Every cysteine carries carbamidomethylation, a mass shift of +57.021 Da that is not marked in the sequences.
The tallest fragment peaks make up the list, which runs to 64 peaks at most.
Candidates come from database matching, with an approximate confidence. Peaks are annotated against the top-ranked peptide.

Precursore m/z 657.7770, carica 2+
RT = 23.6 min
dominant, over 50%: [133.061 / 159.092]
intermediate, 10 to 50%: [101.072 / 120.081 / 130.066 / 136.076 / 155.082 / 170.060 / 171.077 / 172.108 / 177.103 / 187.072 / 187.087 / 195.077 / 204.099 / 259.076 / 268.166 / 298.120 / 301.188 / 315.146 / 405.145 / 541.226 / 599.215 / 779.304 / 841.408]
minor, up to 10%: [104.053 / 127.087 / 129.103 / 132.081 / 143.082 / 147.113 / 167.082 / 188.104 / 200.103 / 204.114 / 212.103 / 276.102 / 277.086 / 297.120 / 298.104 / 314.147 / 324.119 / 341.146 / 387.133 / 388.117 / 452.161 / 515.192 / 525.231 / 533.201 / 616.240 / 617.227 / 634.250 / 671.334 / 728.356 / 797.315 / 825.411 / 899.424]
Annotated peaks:
  101.072 a1
  104.053 Imm-M
  133.061 y1
  136.076 Imm-Y
  159.092 Imm-W
  172.108 int(QA-CO)
  187.072 y2-NH3
  200.103 int(QA)
  204.099 y2
  212.103 b2-CH4SO
  259.076 b2-NH3
  276.102 b2
  277.086 int(M(+15.99)E)
  314.147 y3-H2O
  315.146 int(WQ)
  341.146 b3-CH4SO
  387.133 b3-H2O
  388.117 b3-NH3
  405.145 b3
  515.192 b4-H2O
  533.201 b4
  616.240 b5-H2O
  617.227 b5-NH3
  634.250 b5
  779.304 b6-H2O
  797.315 b6
Hits:
1) QM(+15.99)EQTYWQAN: 99%
Monoisotopic mass: 1313.5347 Da | Precursor mass error: +3.6 ppm | Explained intensity: 54% | Backbone bonds with an ion: 7 of 9 | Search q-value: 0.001 | Source protein: Cartilage oligomeric matrix protein (COMP, P49747) | Protein positions: 616-625 | Termini: one end was not made by the enzyme

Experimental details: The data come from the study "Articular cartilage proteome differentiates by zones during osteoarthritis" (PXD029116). The biological source of the sample is Homo sapiens. Experimental condition: material: articular cartilage; extract: deep zone. Proteolytic enzyme: trypsin. Which instrument? Q Exactive.